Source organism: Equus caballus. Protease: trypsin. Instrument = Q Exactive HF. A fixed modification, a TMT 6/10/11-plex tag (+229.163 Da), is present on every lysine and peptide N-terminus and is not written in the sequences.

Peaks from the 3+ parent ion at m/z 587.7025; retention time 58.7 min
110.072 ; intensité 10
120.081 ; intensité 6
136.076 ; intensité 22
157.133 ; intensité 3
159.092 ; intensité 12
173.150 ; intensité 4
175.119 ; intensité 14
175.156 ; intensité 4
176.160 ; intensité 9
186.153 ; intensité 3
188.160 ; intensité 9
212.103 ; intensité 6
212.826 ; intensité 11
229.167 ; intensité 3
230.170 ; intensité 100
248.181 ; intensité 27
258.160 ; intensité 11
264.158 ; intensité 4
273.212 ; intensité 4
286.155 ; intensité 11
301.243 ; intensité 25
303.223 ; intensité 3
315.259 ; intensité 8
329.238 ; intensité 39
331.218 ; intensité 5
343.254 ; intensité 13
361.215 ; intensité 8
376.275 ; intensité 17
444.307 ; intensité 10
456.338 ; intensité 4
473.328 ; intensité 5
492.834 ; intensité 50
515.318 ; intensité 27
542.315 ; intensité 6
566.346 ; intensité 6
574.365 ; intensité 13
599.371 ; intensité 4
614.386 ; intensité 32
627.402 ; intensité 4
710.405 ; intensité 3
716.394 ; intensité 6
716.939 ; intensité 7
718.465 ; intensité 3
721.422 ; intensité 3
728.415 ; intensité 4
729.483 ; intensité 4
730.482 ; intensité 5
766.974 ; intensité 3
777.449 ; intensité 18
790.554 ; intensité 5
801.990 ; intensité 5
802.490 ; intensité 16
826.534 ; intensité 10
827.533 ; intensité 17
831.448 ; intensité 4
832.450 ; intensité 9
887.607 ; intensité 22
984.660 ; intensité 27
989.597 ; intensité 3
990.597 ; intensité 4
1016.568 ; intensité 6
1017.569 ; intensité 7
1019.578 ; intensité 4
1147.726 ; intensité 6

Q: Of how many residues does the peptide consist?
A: A total of 9 residues.

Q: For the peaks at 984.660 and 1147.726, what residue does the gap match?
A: For a gap of 163.066, the match is tyrosine (Y), with residue mass 163.063.

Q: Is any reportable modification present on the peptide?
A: No, none to report.

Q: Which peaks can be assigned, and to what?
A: 376.275 is y1; 790.554 is y3; 887.607 is y4; 444.307 is y4²⁺; 984.660 is y5; 492.834 is y5²⁺; 1147.726 is y6; 574.365 is y6²⁺; 716.939 is y8²⁺; 329.238 is b1; 515.318 is b2; 614.386 is b3; 777.449 is b4; 301.243 is a1; 258.160 is internal WV-CO; 286.155 is internal WV; 136.076 is immonium Y; 159.092 is immonium W; 230.170 is cleaved tag

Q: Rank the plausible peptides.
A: {"VWVYPPGKK": "near certain"}

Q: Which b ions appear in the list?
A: b1, b2, b3 and b4.

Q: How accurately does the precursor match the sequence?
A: Taking 587.7059 as the calculated m/z, the error equals -5.7 ppm.

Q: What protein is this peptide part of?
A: Hemopexin (HPX, F6X1I8), residues 118 to 126.

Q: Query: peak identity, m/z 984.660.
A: The peak at m/z 984.660 is assigned to y5, which represents the last 5 residues (PPGKK), charge 1+.